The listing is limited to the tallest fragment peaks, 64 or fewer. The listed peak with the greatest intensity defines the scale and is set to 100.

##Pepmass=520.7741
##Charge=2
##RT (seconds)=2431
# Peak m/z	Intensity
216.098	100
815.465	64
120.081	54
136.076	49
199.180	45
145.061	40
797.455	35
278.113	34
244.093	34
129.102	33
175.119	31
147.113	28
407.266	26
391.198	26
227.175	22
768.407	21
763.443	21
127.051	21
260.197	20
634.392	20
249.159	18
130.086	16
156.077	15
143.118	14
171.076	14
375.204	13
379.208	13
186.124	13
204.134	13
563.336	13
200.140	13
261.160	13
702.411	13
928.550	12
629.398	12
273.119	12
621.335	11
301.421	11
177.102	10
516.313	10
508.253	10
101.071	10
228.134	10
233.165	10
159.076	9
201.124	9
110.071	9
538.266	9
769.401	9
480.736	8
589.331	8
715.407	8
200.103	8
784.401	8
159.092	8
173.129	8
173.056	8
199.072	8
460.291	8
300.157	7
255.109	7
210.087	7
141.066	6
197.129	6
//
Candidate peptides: {"[Carbamidomethyl]-DAYNIFLK": "55%", "D[Carbamidomethyl]AYNIFLK": "30%"}
The doubt is over which residue is modified.
Species: Equus caballus; Observed mass: 1039.534 Da
Peak annotations (best match): a2 at 216.098, immonium F at 120.081, immonium Y at 136.076, a1 at 145.061, y6 at 797.455, b2 at 244.093, y1-H2O at 129.102, y1 at 147.113, y3 at 407.266, internal YNI at 391.198, y2 at 260.197, y5 at 634.392, y1-NH3 at 130.086, internal NIF at 375.204, internal YNIF at 538.266, b1 at 173.056

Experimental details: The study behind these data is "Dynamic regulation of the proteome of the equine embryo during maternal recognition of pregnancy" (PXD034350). The sample was prepared from Equus caballus. Sample conditions: material: embryo (conceptus). Cleaved with trypsin. Precursors were fragmented using HCD; instrument: Q Exactive HF.